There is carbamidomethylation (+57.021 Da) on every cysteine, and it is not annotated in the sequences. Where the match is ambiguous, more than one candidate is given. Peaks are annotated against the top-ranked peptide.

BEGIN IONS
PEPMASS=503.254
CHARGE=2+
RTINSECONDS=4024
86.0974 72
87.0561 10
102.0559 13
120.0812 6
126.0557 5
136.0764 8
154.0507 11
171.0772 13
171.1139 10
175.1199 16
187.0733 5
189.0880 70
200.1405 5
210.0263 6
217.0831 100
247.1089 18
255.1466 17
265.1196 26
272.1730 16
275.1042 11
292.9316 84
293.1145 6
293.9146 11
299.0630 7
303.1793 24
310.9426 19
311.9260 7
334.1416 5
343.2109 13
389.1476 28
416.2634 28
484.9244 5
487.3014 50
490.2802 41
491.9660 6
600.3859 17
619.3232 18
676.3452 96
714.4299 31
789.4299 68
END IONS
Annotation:
- imm L/I, 86.0974
- imm E, 102.0559
- imm F, 120.0812
- internal LG, 171.1139
- y1, 175.1199
- internal GE, 187.0733
- a2, 189.0880
- b2, 217.0831
- y2-NH3, 255.1466
- y2, 272.1730
- internal GEF, 334.1416
- y3, 343.2109
- y4, 490.2802
- y5, 619.3232
- y6, 676.3452
- y7, 789.4299
Sequence: SELGEFAPR
Conf.: 99%
Modifications: none
Chemical formula: C44H68N12O15
Monoisotopic mass: 1004.4927 Da
Share of listed intensity explained: 56%
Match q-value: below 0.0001
Likely co-fragmented peptide: EYNLALGAR, 2+, precursor 503.77. Ions: b2 293.1145, y3 303.1793, y4 416.2634, y5 487.3014, y6 600.3859, y7 714.4299

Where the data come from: Enzyme: trypsin. The instrument used was Q Exactive.